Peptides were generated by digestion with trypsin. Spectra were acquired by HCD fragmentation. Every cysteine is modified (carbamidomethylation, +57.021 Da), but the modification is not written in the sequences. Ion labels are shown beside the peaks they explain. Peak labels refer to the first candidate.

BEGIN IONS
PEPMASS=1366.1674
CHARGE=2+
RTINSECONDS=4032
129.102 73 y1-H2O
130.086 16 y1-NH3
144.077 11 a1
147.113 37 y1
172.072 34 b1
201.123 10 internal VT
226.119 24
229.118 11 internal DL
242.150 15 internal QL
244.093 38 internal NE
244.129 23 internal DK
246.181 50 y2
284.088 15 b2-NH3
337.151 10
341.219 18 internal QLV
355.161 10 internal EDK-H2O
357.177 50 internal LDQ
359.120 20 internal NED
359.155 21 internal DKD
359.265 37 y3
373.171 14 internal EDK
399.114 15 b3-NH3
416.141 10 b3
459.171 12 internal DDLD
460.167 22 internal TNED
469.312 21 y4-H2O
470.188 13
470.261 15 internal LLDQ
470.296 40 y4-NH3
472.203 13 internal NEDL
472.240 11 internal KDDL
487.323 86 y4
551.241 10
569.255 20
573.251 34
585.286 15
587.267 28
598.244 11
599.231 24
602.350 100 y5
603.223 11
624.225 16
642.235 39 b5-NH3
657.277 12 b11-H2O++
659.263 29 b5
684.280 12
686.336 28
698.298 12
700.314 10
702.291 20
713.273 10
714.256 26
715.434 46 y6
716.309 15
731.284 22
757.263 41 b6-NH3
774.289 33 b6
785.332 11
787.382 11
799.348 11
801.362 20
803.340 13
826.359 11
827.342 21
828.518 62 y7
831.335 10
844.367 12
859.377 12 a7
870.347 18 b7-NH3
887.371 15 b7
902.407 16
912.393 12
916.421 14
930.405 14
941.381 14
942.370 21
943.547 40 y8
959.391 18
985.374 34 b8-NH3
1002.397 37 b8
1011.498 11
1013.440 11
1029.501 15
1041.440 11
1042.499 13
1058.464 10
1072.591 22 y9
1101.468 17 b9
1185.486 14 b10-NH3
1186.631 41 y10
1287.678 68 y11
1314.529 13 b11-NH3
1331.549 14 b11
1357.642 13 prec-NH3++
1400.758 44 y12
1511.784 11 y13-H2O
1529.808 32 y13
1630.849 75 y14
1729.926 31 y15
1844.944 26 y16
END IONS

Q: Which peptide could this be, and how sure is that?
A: [Carbamyl]-QEDKDDLDVTELTNEDLLDQLVK
ID confidence: 0.98